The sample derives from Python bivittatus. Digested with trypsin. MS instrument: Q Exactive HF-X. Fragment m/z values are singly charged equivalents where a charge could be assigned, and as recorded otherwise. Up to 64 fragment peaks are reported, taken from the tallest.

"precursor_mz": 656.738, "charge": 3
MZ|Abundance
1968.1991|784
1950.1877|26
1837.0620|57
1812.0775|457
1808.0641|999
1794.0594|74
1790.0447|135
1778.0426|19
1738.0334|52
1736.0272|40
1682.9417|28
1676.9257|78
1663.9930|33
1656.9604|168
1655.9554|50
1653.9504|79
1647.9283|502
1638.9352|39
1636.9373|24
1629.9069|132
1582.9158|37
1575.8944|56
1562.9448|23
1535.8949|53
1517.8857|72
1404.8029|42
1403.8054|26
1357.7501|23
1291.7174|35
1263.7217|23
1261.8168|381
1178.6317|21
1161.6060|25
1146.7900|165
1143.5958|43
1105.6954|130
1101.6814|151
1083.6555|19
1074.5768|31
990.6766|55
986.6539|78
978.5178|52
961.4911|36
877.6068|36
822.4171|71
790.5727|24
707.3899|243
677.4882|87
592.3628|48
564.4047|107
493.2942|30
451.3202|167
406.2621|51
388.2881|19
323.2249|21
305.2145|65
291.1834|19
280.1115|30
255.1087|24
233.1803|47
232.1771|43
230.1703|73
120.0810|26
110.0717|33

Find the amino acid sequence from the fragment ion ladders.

Precursor: m/z 656.738; charge: 3+; neutral mass: 1967.192 Da.

Series: y; read from: C-terminus; start: water plus a proton (19.018):
y1 451.3202: +432.3024 = K(+304.21)
y2 564.4047: +113.0845 = L/I
y3 677.4882: +113.0835 = L/I
y4 790.5727: +113.0845 = L/I
y5 877.6068: +87.0341 = S
y7 1146.7900: +269.1832 = possibly L/I + R (order not shown)
y8 1261.8168: +115.0268 = D
y(n) 1562.9448: +301.1280 = residues not identified by this step
The last y ion falls 405.25 short of MH+, which corresponds to T with the terminal +304.21

Reading from the N-terminal end, the b series starts at a proton (1.007):
b1 406.2621: +405.2548 = T with the terminal +304.21
b2 493.2942: +87.0321 = S
b3 592.3628: +99.0686 = V
b4 707.3899: +115.0271 = D
b5 822.4171: +115.0272 = D
b6 978.5178: +156.1007 = R
b8 1178.6317: +200.1139 = possibly L/I + S, or T + V (order not shown)
b9 1291.7174: +113.0857 = L/I
b10 1404.8029: +113.0855 = L/I
b11 1517.8857: +113.0828 = L/I
MH+ minus water minus the last b ion: 432.30 = K(+304.21)

Given the precursor mass, the b ion at 978.5178 and the y ion at 877.6068 break bonds that are 113.08 apart: L/I

The matched sequence, (+304.21)-TSVDDRLSILLK(+304.21), has a theoretical mass of 1967.191 Da. Note that the steps do not separate L from I.

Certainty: confident
Annotated peaks:
451.3202 y1 +K(+304.21)
564.4047 y2 +L
677.4882 y3 +L
790.5727 y4 +I
877.6068 y5 +S
1146.7900 y7 +RL
1261.8168 y8 +D
1562.9448 y11 +SVD
406.2621 b1 +(+304.21)-T
493.2942 b2 +S
592.3628 b3 +V
707.3899 b4 +D
822.4171 b5 +D
978.5178 b6 +R
1178.6317 b8 +LS
1291.7174 b9 +I
1404.8029 b10 +L
1517.8857 b11 +L
961.4911 b6-NH3
1074.5768 b7-NH3
1161.6060 b8-NH3
1263.7217 a9
1968.1991 precursor
305.2145 intact tag